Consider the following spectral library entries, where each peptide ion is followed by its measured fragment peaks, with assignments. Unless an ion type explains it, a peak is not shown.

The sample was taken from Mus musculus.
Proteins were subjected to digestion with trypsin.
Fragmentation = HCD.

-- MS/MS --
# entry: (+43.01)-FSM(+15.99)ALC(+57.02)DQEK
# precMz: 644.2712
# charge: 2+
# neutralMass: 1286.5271
ProductMz;Height;Ion
101.071;10;imm Q
120.081;100;imm F
129.102;23;y1-H2O
130.086;16;y1-NH3
133.043;8;imm C(cam)
147.113;22;y1
163.087;43;a1
191.082;18;b1
235.074;13;int. SM(+15.99)
258.145;8;y2-H2O
260.103;10;b2-H2O
276.156;8;y2
278.114;8;b2
306.112;19;int. SM(+15.99)A
386.203;8;y3-H2O
387.187;14;y3-NH3
404.123;7;int. C(+57.02)DQ
404.213;13;y3
407.138;12;b3-H2O
425.148;9;b3
496.184;8;b4
519.242;22;y4
533.164;8;int. C(+57.02)DQE
679.271;64;y5
792.356;62;y6
863.393;75;y7
946.428;12;y8-CH4SO
1010.428;8;y8
1033.464;20;y9-CH4SO
1097.462;19;y9
Confidence: highly likely, 85%

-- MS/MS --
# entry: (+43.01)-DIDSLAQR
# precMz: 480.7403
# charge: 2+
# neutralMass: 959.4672
ProductMz;Height;Ion
131.045;14;a1
158.092;27;y1-NH3
159.040;10;b1
173.128;2;int. SL-CO
175.119;37;y1
183.113;7;int. SL-H2O
201.123;47;int. SL
229.118;17;int. ID
272.124;12;b2
286.151;8;y2-NH3
298.140;8;int. IDS-H2O
303.177;12;y2
316.150;3;int. IDS
357.188;8;y3-NH3
374.215;32;y3
387.150;2;b3
456.173;5;b4-H2O
487.298;18;y4
557.305;3;y5-NH3
574.331;77;y5
671.348;17;y6-H2O
689.357;100;y6
802.444;10;y7
Confidence: highly likely, 90%

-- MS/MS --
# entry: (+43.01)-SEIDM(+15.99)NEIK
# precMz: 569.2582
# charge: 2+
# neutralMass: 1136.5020
ProductMz;Height;Ion
102.056;43;imm E
103.051;6;a1
129.103;21;y1-H2O
130.086;21;y1-NH3
131.046;14;b1
147.113;36;y1
242.077;53;b2-H2O
260.088;13;b2
260.197;28;y2
357.176;5;int. NEI
371.229;5;y3-H2O
373.172;4;b3
377.113;10;int. DM(+15.99)N
391.128;4;int. M(+15.99)NE
503.284;16;y4
506.155;28;int. DM(+15.99)NE
586.321;15;y5-CH4SO
650.320;28;y5
701.347;74;y6-CH4SO
748.322;5;y6-NH3
765.345;100;y6
814.431;47;y7-CH4SO
878.428;41;y7
943.475;4;y8-CH4SO
1007.473;9;y8
Confidence: highly likely, 90%

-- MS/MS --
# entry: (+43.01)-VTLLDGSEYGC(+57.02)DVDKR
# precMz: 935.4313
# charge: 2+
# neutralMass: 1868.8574
ProductMz;Height;Ion
115.087;8;a1
136.076;11;imm Y
143.082;35;b1
175.119;43;y1
187.144;33;int. TL-CO
215.139;13;int. TL
226.118;54;b2-H2O
244.129;95;b2
303.214;94;y2
329.219;10;a3
339.202;74;b3-H2O
357.213;64;b3
418.242;6;y3
443.250;12;int. TLLD
470.295;12;b4
517.308;9;y4
643.280;8;y11²⁺
757.331;9;y13²⁺
813.875;11;y14²⁺
849.388;52;y7
864.393;10;y15²⁺
1012.453;41;y8
1141.494;31;y9
1228.526;23;y10
1285.549;78;y11
1400.575;100;y12
1513.655;44;y13
Confidence: highly likely, 90%